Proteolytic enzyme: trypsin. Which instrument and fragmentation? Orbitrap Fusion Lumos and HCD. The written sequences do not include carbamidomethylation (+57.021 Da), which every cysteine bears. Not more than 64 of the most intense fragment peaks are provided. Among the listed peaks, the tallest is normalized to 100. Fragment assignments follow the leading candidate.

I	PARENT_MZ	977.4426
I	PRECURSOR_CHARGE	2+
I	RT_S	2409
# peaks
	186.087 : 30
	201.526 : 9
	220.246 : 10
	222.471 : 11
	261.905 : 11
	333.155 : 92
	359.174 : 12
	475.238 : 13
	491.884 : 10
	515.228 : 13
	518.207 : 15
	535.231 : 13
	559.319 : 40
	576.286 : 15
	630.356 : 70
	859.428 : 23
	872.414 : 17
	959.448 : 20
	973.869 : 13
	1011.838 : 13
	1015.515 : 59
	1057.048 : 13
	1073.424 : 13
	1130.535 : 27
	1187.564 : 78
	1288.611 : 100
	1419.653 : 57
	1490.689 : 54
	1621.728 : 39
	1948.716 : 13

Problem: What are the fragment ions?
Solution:
559.319 → y5+
630.356 → y6+
859.428 → y8+
1015.515 → y10+
1130.535 → y11+
1187.564 → y12+
1288.611 → y13+
1419.653 → y14+
1490.689 → y15+
1621.728 → y16+
186.087 → b2+
333.155 → b3+
535.231 → b5+
518.207 → b5-NH3+

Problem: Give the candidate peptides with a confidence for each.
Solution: {"NAFMAMTGDGVNDAPSLSR": "99%"}

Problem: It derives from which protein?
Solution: P-type Na(+) transporter (CTHT_0030720, G0S451, Chaetomium thermophilum), residues 773 to 791.

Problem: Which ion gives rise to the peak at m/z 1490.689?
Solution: m/z 1490.689 is assigned as y15+, that is, the last 15 residues (AMTGDGVNDAPSLSR), charge 1+.

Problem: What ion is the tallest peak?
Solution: The peak at m/z 1288.611 belongs to y13+, i.e. the last 13 residues (TGDGVNDAPSLSR), charge 1+.

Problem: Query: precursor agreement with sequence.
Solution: The m/z calculates to 977.4433, so the error is -0.7 ppm.